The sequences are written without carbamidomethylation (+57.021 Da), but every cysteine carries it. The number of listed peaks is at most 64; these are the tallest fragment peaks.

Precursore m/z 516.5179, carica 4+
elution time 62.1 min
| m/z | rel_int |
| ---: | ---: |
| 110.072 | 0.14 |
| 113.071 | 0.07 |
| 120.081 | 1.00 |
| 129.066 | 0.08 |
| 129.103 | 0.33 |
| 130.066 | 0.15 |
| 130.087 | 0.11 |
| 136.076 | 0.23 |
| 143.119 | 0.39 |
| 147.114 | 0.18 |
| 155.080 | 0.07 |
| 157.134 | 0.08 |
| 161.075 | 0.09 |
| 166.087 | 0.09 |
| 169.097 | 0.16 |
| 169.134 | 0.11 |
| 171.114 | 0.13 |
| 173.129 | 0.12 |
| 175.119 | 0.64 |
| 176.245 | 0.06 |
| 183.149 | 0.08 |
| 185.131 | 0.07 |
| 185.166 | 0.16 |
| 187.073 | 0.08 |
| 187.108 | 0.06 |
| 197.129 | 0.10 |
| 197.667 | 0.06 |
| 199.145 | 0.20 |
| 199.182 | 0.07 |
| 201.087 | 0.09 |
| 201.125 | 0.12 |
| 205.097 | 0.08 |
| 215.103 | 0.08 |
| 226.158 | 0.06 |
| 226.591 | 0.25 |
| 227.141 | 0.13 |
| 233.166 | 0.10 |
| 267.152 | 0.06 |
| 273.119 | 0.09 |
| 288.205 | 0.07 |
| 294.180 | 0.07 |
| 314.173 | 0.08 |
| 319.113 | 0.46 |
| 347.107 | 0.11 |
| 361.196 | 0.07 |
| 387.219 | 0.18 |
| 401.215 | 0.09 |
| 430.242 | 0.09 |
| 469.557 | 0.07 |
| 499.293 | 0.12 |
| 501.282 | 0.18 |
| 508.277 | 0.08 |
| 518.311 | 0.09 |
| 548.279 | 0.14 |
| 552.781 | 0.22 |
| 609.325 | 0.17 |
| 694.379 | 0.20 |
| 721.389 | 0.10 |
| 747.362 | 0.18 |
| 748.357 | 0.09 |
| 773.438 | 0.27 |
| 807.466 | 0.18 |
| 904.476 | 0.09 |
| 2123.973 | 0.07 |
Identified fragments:
  175.119 y1
  401.215 y3
  548.279 y4
  773.438 y6
  387.219 y6 2+
  904.476 y7
  552.781 y9 2+
  609.325 y10 2+
  501.282 b5
  747.362 b7
  169.097 b2-NH3
  314.173 LAE internal
  120.081 imm F
Best hit: KGPAFMDVLAEMPKFPER
How sure: 99%
Molecular formula: C94H147N23O25S2 | Precursor error: +2.2 ppm | Cleavages seen: 9 of 17 | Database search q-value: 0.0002 | Measured neutral mass: 2062.042 Da | Order not shown by the fragments: K1-F5, M6-D7, A10-E11, P13-K14, P16-E17

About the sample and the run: The sample under study is from Arabidopsis thaliana. Sample conditions: strain: Col-0; genotype: wild type; treatment: 15N metabolic labelling. The protease here was trypsin. Fragment spectra were generated by HCD and measured on Orbitrap Exploris 240.